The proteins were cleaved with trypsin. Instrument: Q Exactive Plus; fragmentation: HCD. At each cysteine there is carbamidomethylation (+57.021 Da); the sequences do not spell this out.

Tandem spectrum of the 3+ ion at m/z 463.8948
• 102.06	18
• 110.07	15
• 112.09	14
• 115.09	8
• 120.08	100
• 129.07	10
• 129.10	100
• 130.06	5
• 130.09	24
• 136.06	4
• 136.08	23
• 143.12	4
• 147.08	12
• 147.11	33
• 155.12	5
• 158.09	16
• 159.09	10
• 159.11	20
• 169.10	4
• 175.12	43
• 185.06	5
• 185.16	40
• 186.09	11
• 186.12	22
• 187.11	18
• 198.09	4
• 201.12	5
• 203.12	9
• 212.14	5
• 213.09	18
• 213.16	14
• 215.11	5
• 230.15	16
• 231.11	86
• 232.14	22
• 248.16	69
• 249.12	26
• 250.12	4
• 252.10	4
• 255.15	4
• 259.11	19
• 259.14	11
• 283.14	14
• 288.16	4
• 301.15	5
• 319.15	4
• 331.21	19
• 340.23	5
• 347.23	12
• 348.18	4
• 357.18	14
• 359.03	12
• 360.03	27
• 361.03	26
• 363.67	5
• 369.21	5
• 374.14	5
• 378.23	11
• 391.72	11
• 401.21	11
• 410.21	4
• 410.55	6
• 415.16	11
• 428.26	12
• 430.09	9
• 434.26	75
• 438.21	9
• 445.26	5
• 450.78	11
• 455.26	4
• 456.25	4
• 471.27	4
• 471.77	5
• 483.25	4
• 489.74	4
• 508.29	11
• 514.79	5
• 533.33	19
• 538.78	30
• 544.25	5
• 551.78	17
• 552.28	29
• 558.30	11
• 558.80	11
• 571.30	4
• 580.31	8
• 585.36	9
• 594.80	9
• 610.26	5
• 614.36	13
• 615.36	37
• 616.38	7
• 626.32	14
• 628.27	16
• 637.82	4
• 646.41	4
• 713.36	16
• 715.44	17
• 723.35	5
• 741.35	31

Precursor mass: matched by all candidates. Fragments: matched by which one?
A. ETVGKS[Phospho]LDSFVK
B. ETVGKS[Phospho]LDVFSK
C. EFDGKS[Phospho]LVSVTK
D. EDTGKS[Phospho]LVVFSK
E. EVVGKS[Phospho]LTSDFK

C, that is, EFDGKS[Phospho]LVSVTK.

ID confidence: high
Peaks accounted for: a1 = 102.06; imm. F = 120.08; y1-18 = 129.10; y1-17 = 130.09; y1 = 147.11; y2-18 = 230.15; y2 = 248.16; a2 = 249.12; b2-18 = 259.11; int(SVT) = 288.16; int(DGK) = 301.15; y3 = 347.23; b3-18 = 374.14; y4 = 434.26; y9-98^2+ = 450.78; y10-98^2+ = 508.29; y5 = 533.33; y6 = 646.41; y7-98 = 715.44